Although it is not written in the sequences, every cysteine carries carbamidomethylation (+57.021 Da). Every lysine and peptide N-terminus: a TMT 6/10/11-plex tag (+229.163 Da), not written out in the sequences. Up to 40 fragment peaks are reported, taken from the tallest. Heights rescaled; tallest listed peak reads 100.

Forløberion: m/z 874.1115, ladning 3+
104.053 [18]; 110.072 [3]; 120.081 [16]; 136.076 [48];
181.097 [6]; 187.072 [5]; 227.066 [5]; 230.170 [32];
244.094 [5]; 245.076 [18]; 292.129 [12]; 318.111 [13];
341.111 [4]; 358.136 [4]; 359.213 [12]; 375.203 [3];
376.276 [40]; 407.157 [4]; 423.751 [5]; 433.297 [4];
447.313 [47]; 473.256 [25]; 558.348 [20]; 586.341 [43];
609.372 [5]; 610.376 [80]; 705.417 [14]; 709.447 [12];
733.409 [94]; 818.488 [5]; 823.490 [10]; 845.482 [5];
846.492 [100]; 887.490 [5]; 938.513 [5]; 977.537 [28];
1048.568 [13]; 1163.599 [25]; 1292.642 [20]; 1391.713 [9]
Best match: ENLFLMADEVYQDNVYAK
Probability: 99%
Mods: only the fixed ones; Molecular formula: C113[13C]8H184N24[15N]2O36S; Monoisotopic mass: 2619.3296 Da; Error: -6.5 ppm; Intensity explained: 95%; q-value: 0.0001; Measured neutral mass: 2619.313 Da; Stretches of unproven order: Y11-Q12
Fragment matches:
b5 846.49
b4 733.41
y3 610.38
immonium Y 136.08
y2 447.31
b3 586.34
y1 376.28
whole tag 230.17
b6 977.54
b8 1163.60
b2 473.26
b9 1292.64
a3 558.35
int DE 245.08
immonium M 104.05
immonium F 120.08
a4 705.42
b7 1048.57
int MAD 318.11
int YQ 292.13
y4 709.45
b1 359.21
y5 823.49
b10 1391.71
y6 938.51
int QD 244.09
int AD 187.07
int DE-18 227.07
int YQD 407.16
int QDN 358.14
int NLF 375.20

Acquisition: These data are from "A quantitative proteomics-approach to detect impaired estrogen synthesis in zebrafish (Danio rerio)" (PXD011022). This one is from Danio rerio. Experimental condition: material: liver; time: 21 days exposure. Proteolysis: trypsin. Source instrument: Q Exactive.